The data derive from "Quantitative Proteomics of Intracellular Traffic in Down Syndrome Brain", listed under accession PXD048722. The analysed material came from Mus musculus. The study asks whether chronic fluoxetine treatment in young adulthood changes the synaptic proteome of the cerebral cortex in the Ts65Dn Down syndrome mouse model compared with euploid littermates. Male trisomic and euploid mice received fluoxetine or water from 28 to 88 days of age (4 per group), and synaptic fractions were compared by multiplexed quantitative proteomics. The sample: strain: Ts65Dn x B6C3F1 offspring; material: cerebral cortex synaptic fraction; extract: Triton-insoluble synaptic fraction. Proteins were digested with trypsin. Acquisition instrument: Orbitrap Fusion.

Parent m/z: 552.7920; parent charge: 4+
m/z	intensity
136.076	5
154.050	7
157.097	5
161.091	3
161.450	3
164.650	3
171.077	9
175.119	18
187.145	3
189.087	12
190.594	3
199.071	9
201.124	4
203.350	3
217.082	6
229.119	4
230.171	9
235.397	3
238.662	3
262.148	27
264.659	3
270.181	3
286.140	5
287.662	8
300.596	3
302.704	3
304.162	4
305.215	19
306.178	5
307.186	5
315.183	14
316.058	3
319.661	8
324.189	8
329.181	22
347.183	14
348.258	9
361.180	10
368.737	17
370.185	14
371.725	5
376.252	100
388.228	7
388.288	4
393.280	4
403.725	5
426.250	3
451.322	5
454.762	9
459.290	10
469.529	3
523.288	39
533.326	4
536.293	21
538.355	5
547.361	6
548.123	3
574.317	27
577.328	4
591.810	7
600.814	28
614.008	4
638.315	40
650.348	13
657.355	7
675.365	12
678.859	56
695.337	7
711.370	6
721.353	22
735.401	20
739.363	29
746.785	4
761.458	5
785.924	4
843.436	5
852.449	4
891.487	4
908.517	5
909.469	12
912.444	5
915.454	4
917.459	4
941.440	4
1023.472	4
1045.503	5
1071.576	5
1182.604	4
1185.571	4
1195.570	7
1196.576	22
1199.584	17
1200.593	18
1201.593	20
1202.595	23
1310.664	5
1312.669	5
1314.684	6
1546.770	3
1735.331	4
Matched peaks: b1+ = 376.252; y9++ = 678.859; b3+ = 638.315; b2+ = 523.288; b4+ = 739.363; y7++ = 600.814; b3-CH4SO+ = 574.317; b4-H2O+ = 721.353; y6++ = 536.293; y10++ = 735.401; tag ion = 305.215; y1+ = 175.119; y3++ = 368.737; y8++ = 650.348; b4-CH4SO+ = 675.365; internal DT-CO = 189.087; b6+ = 909.469; b2-CH4SO+ = 459.290; a1+ = 348.258; y5++ = 454.762; internal DT-H2O = 199.071; y7-H2O++ = 591.810; a4+ = 711.370; internal DT = 217.082; internal GV = 157.097; imm(Y) = 136.076; internal GVE = 286.140; y6+ = 1071.576; y12++ = 843.436; y5+ = 908.517; y7-H2O+ = 1182.604; internal VE = 229.119; b5+ = 852.449; y5-NH3+ = 891.487; y2+ = 304.162; y11++ = 785.924; internal VE-CO = 201.124; y4++ = 426.250; internal LGV = 270.181
Ranking: {"[TMTpro]-AM[Oxidation]DTLGVEYGDK[TMTpro]ER": "99%"}
PTMs: a TMTpro tag on the N-terminus, oxidation on M2 and a TMTpro tag on K12 | Formula: C82[13C]14H156N20[15N]4O32S | Share of listed intensity explained: 58% | Bonds covered: 13 of 13 | Neutral mass: 2207.139 Da | Residues the ladder does not order: none